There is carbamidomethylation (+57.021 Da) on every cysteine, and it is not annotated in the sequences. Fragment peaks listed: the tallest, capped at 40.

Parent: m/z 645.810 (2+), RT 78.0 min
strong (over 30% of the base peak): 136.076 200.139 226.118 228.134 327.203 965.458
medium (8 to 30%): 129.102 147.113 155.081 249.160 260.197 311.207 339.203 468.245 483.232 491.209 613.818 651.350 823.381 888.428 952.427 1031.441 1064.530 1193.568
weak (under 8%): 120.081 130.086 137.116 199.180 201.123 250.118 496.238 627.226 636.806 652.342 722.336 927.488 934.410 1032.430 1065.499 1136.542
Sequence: PGAIETAM(+15.99)EDLK (90%)
Modifications: oxidation on M8
Matched intensity: 44%
Bond coverage: 8 of 11
Protein's organism: Homo sapiens
Neutral mass: 1289.605 Da
Residues the ladder does not order: A7-D10
Annotated peaks: 147.113: y1; 260.197: y2; 722.336: y6; 823.381: y7; 952.427: y8; 1065.499: y9; 1136.542: y10; 1193.568: y11; 155.081: b2; 226.118: b3; 339.203: b4; 468.245: b5; 1031.441: b10; 129.102: y1-18; 130.086: y1-17; 888.428: y8-64; 934.410: y8-18; 311.207: a4; 613.818: parent-64^2+; 636.806: parent-18^2+

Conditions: This one is from Homo sapiens. Proteins were proteolysed with trypsin. The experiment used HCD for fragmentation.